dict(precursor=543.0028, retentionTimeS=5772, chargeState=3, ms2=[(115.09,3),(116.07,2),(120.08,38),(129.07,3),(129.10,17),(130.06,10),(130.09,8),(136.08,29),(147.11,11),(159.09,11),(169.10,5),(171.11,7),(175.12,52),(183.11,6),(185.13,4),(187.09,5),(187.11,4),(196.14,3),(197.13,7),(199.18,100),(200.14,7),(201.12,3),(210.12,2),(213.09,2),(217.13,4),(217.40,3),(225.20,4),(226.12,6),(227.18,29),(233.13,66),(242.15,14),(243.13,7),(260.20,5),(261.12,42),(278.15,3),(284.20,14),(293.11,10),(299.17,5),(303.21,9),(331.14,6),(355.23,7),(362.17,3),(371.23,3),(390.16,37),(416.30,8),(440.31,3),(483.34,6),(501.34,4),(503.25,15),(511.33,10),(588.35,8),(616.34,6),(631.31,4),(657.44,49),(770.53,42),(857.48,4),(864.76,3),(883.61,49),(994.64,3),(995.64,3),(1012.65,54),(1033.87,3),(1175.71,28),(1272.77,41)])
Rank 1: LLGAPYELLLQIKR
Reliability: 0.50
Could also be: LLGAPYELLIQIKR (0.50)
Precursor neutral mass: 1625.987 Da
Fragment matches (first sequence):
- 129.07: GA internal
- 136.08: imm. Y
- 169.10: AP internal
- 171.11: LG internal
- 175.12: y1
- 199.18: a2
- 200.14: y3-NH3++
- 226.12: GAP internal
- 227.18: b2
- 233.13: PY-CO internal
- 242.15: LQ internal
- 243.13: EL internal
- 261.12: PY internal
- 284.20: b3
- 293.11: YE internal
- 303.21: y2
- 355.23: b4
- 390.16: PYE internal
- 416.30: y3
- 503.25: PYEL internal
- 616.34: PYELL internal
- 657.44: y5
- 770.53: y6
- 857.48: b8
- 883.61: y7
- 994.64: y8-H2O
- 995.64: y8-H2O isotope
- 1012.65: y8
- 1175.71: y9
- 1272.77: y10

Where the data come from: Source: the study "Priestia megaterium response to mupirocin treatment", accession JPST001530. Biological source: Priestia megaterium NBRC 15308 = ATCC 14581. The digestion used trypsin. Analysis was carried out on Q Exactive.